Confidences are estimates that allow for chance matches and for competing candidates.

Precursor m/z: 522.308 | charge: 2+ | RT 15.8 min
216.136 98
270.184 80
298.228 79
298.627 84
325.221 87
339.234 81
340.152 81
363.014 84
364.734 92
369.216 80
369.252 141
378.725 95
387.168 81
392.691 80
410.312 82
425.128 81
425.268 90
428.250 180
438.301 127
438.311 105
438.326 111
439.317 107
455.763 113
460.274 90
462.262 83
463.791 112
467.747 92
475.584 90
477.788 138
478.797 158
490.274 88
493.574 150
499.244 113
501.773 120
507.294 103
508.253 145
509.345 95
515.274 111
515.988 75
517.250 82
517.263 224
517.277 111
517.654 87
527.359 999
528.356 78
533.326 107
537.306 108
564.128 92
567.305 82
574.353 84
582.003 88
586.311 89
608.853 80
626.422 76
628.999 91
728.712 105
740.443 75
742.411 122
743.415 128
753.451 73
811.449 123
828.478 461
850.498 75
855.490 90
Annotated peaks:
ion	m/z
y(5)	527.359
y(6) +V	626.422
y(8) +DS	828.478
y(9)++ +K	478.797
b(2) +SK	216.136
b(5) +DSV	517.263
b(7) +PK	742.411
b(8) +L	855.490
b(8)++	428.250
b(9)++ +V	477.788
y(8)-NH3	811.449
b(5)-H2O	499.244
int VPKL	438.311
Proposed sequence: SKDSVPKLVA
ID confidence: high, 99%
Chemical formula: C46H82N12O15; Monoisotopic mass: 1042.6023 Da; Matched intensity: 37%; Backbone bonds with an ion: 7 of 9; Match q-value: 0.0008; From protein: Alcohol dehydrogenase 1 (Adh1, P00329); Species: Mus musculus

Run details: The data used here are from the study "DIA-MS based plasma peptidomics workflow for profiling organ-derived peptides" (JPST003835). The sample under study is from Mus musculus. Sample conditions: material: liver; extract: endogenous peptide extract. The peptides under study were measured in the absence of a protease digestion step. The spectra were recorded on timsTOF HT.